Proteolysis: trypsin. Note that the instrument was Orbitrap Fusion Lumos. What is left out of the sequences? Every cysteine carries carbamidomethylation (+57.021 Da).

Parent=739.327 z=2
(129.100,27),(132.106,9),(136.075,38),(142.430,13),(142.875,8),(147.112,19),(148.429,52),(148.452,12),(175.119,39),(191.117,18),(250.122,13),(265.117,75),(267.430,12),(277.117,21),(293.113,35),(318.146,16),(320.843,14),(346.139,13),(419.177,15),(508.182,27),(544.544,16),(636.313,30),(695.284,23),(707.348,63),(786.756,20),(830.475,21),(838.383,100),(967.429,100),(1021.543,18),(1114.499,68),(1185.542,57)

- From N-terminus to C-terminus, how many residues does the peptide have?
  12 residues long.

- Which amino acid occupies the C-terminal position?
  R (arginine).

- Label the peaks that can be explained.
  175.119 y(1)+; 636.313 y(5)+; 707.348 y(6)+; 838.383 y(7)+; 967.429 y(8)+; 1114.499 y(9)+; 1185.542 y(10)+; 293.113 b(2)+; 346.139 b(3)-H2O+; 265.117 a(2)+; 277.117 int. FE; 136.075 imm. Y

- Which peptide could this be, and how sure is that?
  EYAFEMACSTIR
ID confidence: 99%